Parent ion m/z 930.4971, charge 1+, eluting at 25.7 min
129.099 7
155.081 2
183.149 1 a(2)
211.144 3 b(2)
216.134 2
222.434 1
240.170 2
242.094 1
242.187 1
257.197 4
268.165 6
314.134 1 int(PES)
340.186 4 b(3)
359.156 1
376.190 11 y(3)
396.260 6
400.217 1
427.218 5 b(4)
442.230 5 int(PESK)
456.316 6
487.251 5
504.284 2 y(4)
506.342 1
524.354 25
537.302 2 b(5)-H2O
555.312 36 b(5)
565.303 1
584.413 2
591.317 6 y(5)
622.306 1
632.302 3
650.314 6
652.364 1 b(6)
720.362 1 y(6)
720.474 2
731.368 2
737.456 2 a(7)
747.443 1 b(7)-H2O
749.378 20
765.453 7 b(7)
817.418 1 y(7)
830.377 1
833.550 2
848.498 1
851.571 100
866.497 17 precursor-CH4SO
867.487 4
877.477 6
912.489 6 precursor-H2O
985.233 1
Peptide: LPESKPIM[Oxidation] 0.99
Elemental formula: C41H71N9O13S; Monoisotopic mass: 929.4892 Da; Precursor error: +0.7 ppm; Explained intensity: 33%; Cleavages seen: 7 of 7; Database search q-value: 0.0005; From protein: Centrosomal protein of 85 kDa-like (CEP85L, Q5SZL2); Protein positions: 259-266; Species: Homo sapiens; Order taken from the database: none

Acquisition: Origin (species): Homo sapiens. Sample details: strain: C1R.B*07:02; material: B-lymphoblastoid cells; genotype: transfected with HLA-B*07:02; treatment: uninfected; extract: HLA class I peptides immunopurified with W6/32 antibody; fraction: pool 3. There was no protease digestion in this experiment. The instrument was Q Exactive.